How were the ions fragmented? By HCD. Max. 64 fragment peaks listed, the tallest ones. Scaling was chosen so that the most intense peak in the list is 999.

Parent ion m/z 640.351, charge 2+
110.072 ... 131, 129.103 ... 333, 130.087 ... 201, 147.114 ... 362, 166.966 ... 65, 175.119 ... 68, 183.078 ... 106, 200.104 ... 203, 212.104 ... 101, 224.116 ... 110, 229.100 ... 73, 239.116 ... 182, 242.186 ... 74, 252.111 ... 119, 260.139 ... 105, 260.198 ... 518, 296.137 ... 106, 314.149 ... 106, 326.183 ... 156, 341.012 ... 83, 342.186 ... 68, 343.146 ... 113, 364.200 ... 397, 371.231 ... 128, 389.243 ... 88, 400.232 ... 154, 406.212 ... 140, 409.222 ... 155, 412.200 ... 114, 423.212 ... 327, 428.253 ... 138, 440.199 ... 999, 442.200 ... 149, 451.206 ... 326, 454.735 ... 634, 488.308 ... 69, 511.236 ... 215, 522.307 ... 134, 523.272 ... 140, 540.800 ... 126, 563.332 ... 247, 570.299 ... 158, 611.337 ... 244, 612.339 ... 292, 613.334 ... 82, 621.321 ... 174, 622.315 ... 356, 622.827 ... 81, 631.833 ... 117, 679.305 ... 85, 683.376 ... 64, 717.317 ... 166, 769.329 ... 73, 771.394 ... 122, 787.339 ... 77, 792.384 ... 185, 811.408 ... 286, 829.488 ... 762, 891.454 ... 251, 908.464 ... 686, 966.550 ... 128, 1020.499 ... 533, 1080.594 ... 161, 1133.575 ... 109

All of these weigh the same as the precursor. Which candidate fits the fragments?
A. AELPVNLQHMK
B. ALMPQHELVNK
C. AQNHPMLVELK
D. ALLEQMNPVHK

C; AQNHPMLVELK. Matching b and y ions: 2 for A, 2 for B, 16 for C and 2 for D.

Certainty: 0.99
Peak annotations: y1 at 147.114 | y2 at 260.198 | y3 at 389.243 | y4 at 488.308 | y7 at 829.488 | y8 at 966.550 | y9 at 1080.594 | y9^2+ at 540.800 | b2 at 200.104 | b3 at 314.149 | b4 at 451.206 | b6 at 679.305 | b7 at 792.384 | b8 at 891.454 | b9 at 1020.499 | b10 at 1133.575 | y1-H2O at 129.103 | y1-NH3 at 130.087 | y2-H2O at 242.186 | y3-H2O at 371.231 | b2-NH3 at 183.078 | b3-H2O at 296.137 | a4 at 423.212 | precursor-NH3^2+ at 631.833 | int(PML) at 342.186 | int(PMLVE) at 570.299 | immonium H at 110.072